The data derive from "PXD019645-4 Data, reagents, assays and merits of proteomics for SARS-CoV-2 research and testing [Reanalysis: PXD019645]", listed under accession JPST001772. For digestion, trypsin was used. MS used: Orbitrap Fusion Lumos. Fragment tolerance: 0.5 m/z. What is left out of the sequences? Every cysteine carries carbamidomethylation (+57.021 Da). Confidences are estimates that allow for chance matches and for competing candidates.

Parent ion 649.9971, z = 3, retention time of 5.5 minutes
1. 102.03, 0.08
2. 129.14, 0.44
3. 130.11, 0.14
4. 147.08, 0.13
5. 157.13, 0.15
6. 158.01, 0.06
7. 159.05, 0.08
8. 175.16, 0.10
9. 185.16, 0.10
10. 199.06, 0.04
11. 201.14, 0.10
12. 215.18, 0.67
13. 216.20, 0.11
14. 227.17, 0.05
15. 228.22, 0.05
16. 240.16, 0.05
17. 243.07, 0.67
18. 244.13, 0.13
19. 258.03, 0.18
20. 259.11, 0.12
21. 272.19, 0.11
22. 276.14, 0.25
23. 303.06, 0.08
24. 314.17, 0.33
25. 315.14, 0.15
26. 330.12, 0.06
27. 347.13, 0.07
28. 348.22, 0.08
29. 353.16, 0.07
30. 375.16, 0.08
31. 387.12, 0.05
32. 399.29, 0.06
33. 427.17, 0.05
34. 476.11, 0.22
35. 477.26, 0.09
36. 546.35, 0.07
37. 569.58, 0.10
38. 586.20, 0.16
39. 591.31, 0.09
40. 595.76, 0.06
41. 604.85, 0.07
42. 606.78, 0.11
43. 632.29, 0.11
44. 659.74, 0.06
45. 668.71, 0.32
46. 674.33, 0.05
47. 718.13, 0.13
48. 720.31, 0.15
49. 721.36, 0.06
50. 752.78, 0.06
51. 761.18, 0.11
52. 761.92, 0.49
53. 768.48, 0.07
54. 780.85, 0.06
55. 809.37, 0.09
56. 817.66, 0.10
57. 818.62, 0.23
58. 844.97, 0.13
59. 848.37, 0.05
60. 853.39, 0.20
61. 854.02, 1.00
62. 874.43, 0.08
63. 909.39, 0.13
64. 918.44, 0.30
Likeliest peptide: LEALSVKEETKEDAEEK (prob. 0.99)
Modified residues: none
Elemental formula: C82H138N20O34
Calculated mass: 1946.9684 Da
Intensity explained: 44%
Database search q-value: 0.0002
Explained peaks:
- 129.14: y1-H2O
- 147.08: y1
- 215.18: a2
- 243.07: b2
- 276.14: y2
- 314.17: b3
- 387.12: y3-H2O
- 399.29: a4
- 476.11: y4
- 477.26: y4 iso1
- 569.58: y15^3
- 591.31: y5
- 668.71: y11^2
- 718.13: y12^2
- 720.31: y6
- 721.36: y6 iso1
- 848.37: y7
- 853.39: y15^2
- 918.44: y16^2